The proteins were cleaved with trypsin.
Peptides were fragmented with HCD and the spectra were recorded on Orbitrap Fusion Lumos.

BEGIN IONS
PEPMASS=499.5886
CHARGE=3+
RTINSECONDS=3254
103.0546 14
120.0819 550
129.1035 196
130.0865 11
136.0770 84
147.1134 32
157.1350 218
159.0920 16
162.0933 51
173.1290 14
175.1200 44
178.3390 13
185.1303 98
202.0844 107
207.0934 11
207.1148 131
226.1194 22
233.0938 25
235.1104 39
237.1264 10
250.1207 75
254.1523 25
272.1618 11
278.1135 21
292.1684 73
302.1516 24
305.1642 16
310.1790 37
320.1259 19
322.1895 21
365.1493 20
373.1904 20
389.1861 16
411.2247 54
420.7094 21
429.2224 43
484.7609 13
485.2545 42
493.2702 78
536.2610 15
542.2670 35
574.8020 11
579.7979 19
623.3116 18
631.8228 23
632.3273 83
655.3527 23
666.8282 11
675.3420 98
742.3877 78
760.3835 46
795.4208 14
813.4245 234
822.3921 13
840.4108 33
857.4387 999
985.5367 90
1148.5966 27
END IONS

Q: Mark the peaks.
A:
imm(F) 120.0819
imm(Y) 136.0770
y1 175.1200
internal-SN 202.0844
a2 207.1148
internal-PQ 226.1194
b2 235.1104
internal-NY-CO 250.1207
internal-NY 278.1135
internal-YK 292.1684
y2-NH3 305.1642
y2 322.1895
internal-SNY 365.1493
internal-PQF 373.1904
y6-NH3 2+ 420.7094
y6 2+ 429.2224
y7-NH3 2+ 484.7609
y3 485.2545
y7 2+ 493.2702
y8 2+ 574.8020
y9-NH3 2+ 623.3116
y9 2+ 631.8228
y4 632.3273
y10-NH3 2+ 666.8282
y10 2+ 675.3420
y5 760.3835
y6-NH3 840.4108
y6 857.4387
y7 985.5367
y8 1148.5966

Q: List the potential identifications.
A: FSNYKPQFYFR, probability 99%

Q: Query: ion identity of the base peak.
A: The peak at m/z 857.4387 comes from y6, that is, the last 6 residues (PQFYFR), charge 1+.

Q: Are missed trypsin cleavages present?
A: None.

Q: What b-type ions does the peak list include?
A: b2.